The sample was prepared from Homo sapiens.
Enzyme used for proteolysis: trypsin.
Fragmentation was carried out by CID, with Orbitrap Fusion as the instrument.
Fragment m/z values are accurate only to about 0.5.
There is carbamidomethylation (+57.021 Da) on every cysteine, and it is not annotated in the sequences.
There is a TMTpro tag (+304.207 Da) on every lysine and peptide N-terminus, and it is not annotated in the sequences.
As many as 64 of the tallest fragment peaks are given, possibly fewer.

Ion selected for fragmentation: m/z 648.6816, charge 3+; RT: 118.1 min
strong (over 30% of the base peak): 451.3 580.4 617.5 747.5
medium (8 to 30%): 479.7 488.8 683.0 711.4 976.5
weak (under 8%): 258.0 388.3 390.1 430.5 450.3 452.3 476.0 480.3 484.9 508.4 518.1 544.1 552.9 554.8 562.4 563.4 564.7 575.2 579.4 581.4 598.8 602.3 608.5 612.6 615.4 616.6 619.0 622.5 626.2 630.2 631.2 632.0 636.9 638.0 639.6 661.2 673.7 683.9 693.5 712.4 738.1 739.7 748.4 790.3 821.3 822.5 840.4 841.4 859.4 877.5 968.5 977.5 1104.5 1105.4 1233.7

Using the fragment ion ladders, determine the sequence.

The precursor has m/z 648.6816 and charge 3+, which gives a neutral mass of 1943.023 Da.

y ions in order from the C-terminus, measured from water plus a proton (19.018):
y1 451.3: +432.3 = K(+304.21)
y2 580.4: +129.1 = E
y3 711.4: +131.0 = M
y4 840.4: +129.0 = E
y5 968.5: +128.1 = Q
What remains between the final y ion and the whole peptide (MH+)? 975.5 = an open gap

b ions read from the N-terminal end; the starting point is a proton (1.007):
b? 790.3: +789.3 = an open gap
b? 877.5: +87.2 = S
b? 976.5: +99.0 = V
b? 1104.5: +128.0 = Q
b? 1233.7: +129.2 = E
How far from the last b ion to MH+ minus water? 692.3 = an open gap

These singly charged ions give only part of the sequence: [gap 789.3]SVQEMEK.

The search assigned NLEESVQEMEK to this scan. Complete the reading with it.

The gap of 789.3 is (tmtpro)-NLEE, calculated 789.419.
The whole peptide comes to 1943.017 Da, against 1943.023 measured.

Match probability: 0.99
Interpreted peaks: 451.3 (y1) | 452.3 (y1 M+1) | 479.7 (b6-H2O²⁺) | 484.9 (y5²⁺) | 488.8 (b6²⁺) | 552.9 (b7²⁺) | 562.4 (y2-H2O) | 580.4 (y2) | 581.4 (y2 M+1) | 617.5 (b8²⁺) | 683.0 (b9²⁺) | 711.4 (y3) | 712.4 (y3 M+1) | 747.5 (b10²⁺) | 790.3 (b4) | 840.4 (y4) | 841.4 (y4 M+1) | 877.5 (b5) | 968.5 (y5) | 976.5 (b6) | 977.5 (b6 M+1) | 1104.5 (b7) | 1105.4 (b7 M+1) | 1233.7 (b8)